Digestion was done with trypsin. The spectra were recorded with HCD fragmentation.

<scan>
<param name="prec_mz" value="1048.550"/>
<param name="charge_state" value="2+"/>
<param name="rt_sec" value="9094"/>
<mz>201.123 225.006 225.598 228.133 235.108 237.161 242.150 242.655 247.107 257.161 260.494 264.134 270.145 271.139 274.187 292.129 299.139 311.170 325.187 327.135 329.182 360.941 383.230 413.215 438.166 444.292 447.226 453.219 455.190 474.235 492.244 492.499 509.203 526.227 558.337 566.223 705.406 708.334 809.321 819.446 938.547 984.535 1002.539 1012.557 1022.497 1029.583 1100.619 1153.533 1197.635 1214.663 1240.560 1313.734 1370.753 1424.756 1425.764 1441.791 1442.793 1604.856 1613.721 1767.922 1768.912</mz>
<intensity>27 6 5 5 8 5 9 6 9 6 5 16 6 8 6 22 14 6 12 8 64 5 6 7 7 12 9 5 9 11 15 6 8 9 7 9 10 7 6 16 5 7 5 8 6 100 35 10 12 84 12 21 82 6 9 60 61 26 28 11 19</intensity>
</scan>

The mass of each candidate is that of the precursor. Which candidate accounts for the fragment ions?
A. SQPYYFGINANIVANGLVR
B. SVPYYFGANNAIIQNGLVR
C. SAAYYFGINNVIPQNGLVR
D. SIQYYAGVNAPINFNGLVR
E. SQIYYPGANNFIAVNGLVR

Choice D (SIQYYAGVNAPINFNGLVR).

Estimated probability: 99%
Matched peaks: {"y9": 1029.583, "y11": 1214.663, "y13": 1370.753, "b3": 329.182, "y14 iso1": 1442.793, "y14": 1441.791, "y10": 1100.619, "b2": 201.123, "y15": 1604.856, "int QY": 292.129, "y12": 1313.734, "y16 iso1": 1768.912, "int QY-CO": 264.134, "y7": 819.446, "b4": 492.244, "int YY-CO": 299.139, "int PIN": 325.187, "y11-NH3": 1197.635, "y4": 444.292, "b4-H2O": 474.235, "y16": 1767.922, "y6": 705.406, "int QYY": 455.190, "int QYYA": 526.227, "y14-NH3 iso1": 1425.764, "int IQ": 242.150, "y9-NH3": 1012.557, "int YA": 235.108, "int YY": 327.135, "b6-H2O": 708.334, "y5": 558.337, "y14-NH3": 1424.756, "y2-NH3": 257.161, "y2": 274.187, "b3-H2O": 311.170, "int IN": 228.133}
Probably co-isolated: GNVVDPFESMEQYGADAIR, 2+, precursor 1049.48. Ions: b3 271.139, y10 1153.533, y11 1240.560, y14 1613.721